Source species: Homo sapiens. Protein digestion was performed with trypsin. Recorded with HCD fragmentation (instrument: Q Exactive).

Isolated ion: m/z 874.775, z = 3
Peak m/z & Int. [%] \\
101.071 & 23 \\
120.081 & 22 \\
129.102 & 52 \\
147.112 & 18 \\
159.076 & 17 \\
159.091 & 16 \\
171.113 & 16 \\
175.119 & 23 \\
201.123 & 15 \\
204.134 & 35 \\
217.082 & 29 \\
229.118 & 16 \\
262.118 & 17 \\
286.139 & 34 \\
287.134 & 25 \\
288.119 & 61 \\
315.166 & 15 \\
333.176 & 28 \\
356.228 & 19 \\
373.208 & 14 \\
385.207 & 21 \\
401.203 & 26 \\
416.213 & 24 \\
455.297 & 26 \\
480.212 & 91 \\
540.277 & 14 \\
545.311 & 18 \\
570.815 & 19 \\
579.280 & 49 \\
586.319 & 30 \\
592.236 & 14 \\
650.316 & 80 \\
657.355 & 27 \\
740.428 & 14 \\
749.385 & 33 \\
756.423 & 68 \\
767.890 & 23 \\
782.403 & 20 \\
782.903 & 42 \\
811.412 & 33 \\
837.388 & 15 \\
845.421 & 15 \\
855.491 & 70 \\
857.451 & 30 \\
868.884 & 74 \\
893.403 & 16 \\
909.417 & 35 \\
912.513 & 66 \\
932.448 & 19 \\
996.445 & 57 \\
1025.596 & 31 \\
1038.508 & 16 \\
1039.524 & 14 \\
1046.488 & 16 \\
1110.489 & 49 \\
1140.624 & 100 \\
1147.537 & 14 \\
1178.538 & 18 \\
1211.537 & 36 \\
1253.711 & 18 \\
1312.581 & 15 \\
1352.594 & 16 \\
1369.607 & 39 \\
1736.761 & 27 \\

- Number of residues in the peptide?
  Number of residues: 26.

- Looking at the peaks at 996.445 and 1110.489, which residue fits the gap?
  The gap amounts to 114.044; the matching residue is asparagine (N) at residue mass 114.043.

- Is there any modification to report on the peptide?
  Yes, report carbamidomethylation on C19 and oxidation on M23.

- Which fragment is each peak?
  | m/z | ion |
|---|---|
| 147.112 | y1 |
| 204.134 | y2 |
| 333.176 | y3 |
| 480.212 | y4 |
| 579.280 | y5 |
| 650.316 | y6 |
| 749.385 | y7 |
| 909.417 | y8 |
| 996.445 | y9 |
| 1110.489 | y10 |
| 1211.537 | y11 |
| 1312.581 | y12 |
| 1369.607 | y13 |
| 217.082 | b2 |
| 288.119 | b3 |
| 401.203 | b4 |
| 586.319 | b6 |
| 657.355 | b7 |
| 756.423 | b8 |
| 855.491 | b9 |
| 912.513 | b10 |
| 1025.596 | b11 |
| 1140.624 | b12 |
| 570.815 | b12^2 |
| 1253.711 | b13 |
| 857.451 | b18^2 |
| 129.102 | y1-H2O |
| 315.166 | y3-H2O |
| 416.213 | y4-CH4SO |
| 845.421 | y8-CH4SO |
| 932.448 | y9-CH4SO |
| 1046.488 | y10-CH4SO |
| 1147.537 | y11-CH4SO |
| 1038.508 | y21-H2O^2 |
| 373.208 | a4 |
| 159.076 | int(GT) |
| 171.113 | int(AV) |
| 201.123 | int(ID-CO) |
| 229.118 | int(ID) |
| 286.139 | int(GID) |
| 356.228 | int(KGAV) |
| 385.207 | int(VGID) |

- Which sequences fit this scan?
  SEAIKGAVVGIDLGTTNSC[Carbamidomethyl]VAVM[Oxidation]EGK
Est. probability: 99%

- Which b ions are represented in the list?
  b2, b3, b4, b6, b7, b8, b9, b10, b11, b12, b13 and b18.

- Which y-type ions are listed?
  y1, y2, y3, y4, y5, y6, y7, y8, y9, y10, y11, y12 and y13.

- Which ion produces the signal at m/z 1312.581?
  The peak at m/z 1312.581 is y12: the last 12 residues (TTNSCVAVMEGK), charge 1+.